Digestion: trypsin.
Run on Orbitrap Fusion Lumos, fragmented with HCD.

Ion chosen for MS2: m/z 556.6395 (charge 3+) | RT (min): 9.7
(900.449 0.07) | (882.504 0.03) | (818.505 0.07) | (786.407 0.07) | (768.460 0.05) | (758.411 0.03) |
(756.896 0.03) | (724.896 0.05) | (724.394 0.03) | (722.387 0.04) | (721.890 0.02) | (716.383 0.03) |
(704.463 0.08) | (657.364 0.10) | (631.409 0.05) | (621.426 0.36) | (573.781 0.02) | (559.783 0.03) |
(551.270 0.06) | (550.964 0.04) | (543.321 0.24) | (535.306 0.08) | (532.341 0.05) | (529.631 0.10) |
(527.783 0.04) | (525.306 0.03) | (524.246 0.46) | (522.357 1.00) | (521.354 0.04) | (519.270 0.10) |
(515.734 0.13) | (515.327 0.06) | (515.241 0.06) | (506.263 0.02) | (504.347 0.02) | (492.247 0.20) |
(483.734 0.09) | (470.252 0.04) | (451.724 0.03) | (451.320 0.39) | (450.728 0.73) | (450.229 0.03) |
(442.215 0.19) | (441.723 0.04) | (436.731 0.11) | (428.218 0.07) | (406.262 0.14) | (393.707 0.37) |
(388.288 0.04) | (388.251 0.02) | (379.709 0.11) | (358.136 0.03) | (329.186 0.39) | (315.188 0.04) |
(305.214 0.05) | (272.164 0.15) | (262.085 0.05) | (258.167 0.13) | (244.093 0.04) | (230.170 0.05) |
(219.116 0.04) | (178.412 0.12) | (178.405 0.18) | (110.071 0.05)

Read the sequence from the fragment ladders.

Precursor record: m/z 556.6395 | charge 3+ | neutral mass 1666.897 Da.

y series, read from the C-terminus, beginning at water plus a proton (19.018):
y1 451.320: +432.302 = K(+304.21)
y2 522.357: +71.037 = A
y3 621.426: +99.069 = V
y4 768.460: +147.034 = M(+15.99)
y5 882.504: +114.044 = N
Last y ion to whole peptide (MH+): 785.40 = an unresolved gap

Start at 1.007 (a proton) and follow the b series from the N-terminus:
b1 406.262: +405.255 = T with the terminal +304.21
b2 543.321: +137.059 = H
b3 657.364: +114.043 = N
b4 786.407: +129.043 = E
b5 900.449: +114.042 = N

Peptide: (tmtpro)-THNENM(ox)VAK(tmtpro) | calculated mass: 1666.896 Da.

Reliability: 99%
Assigned peaks:
110.071: immonium H
244.093: internal NE
262.085: internal NM(ox)
272.164: b2^2
305.214: cleaved tag
329.186: b3^2
358.136: internal NEN
393.707: b4^2
406.262: b1
441.723: b5-18^2
442.215: b5-17^2
450.728: b5^2
451.320: y1
504.347: y2-18
515.241: b6-18^2
515.327: a2
515.734: b6-17^2
522.357: y2
524.246: b6^2
525.306: b2-18
535.306: parent-64^3
543.321: b2
550.964: parent-17^3
573.781: b7^2
621.426: y3
657.364: b3
704.463: y4-64
758.411: a4
768.460: y4
786.407: b4
818.505: y5-64
882.504: y5
900.449: b5